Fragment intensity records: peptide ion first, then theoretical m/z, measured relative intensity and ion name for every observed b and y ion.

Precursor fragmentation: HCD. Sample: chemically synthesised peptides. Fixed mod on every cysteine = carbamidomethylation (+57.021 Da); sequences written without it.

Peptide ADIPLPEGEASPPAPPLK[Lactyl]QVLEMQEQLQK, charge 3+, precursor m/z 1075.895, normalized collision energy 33
147.113(43) y1
275.171(30) y2
300.155(35) b3
388.255(25) y3
397.208(42) b4
510.292(17) b5
516.314(25) y4
645.357(20) y5
904.456(46) y7
941.011(100) y15^2
1033.498(30) y8
1073.583(61) y18^2
1080.521(41) b11
1146.582(58) y9
1245.649(26) y22^2
1245.651(26) y10
1345.663(32) b14
1373.709(23) y11
1419.715(18) b26^2

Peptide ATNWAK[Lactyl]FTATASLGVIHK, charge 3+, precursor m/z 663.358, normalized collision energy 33
147.113(30) y1
173.092(61) b2
284.172(66) y2
287.135(27) b3
333.719(10) y6^2
377.235(7) y7^2
397.256(40) y3
446.222(10) b7^2
463.277(8) y9^2
473.214(21) b4
496.324(12) y4
544.251(17) b5
553.346(89) y5
666.430(44) y6
722.912(18) y13^2
744.367(19) b6
753.462(100) y7
824.499(74) y8
925.547(84) y9
996.584(68) y10
1097.631(75) y11
1244.700(53) y12
1515.853(8) y14

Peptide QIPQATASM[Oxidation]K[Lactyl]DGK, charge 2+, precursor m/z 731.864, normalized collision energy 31
147.113(8) y1
204.134(8) y2
242.150(17) b2
319.161(8) y3
519.277(1) y4
538.298(2) b5
562.766(8) y10^2
611.293(100) y11^2
630.300(2) b11^2
666.313(4) y5
753.345(12) y6
824.382(10) y7
925.430(10) y8
996.467(19) y9
1124.525(2) y10
1221.578(54) y11

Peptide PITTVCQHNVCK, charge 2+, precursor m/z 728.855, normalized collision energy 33
211.144(69) b2
307.143(40) y2
312.192(38) b3
655.803(34) b11^2
945.403(72) y7
1145.519(38) y9
1246.567(100) y10

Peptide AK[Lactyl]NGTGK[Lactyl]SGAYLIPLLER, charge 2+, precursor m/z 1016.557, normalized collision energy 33
175.119(27) y1
272.160(18) b2
304.162(6) y2
386.203(6) b3
417.246(8) y3
443.225(3) b4
530.330(2) y4
544.273(3) b5
601.294(3) b6
627.382(100) y5
740.466(17) y6
853.551(11) y7
1087.651(7) y9
1144.672(23) y10
1231.704(42) y11
1431.821(3) y12
1488.842(21) y13
1589.890(6) y14
1646.911(7) y15
1760.954(7) y16

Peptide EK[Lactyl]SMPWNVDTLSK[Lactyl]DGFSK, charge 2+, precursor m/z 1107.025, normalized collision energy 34
147.113(13) y1
234.145(16) y2
330.166(44) b2
417.198(100) b3
438.235(60) y4
553.262(41) y5
753.378(24) y6
840.410(74) y7
953.494(34) y8
1054.542(53) y9
1169.568(92) y10
1268.637(38) y11
1382.680(49) y12
1568.759(16) y13
1665.812(80) y14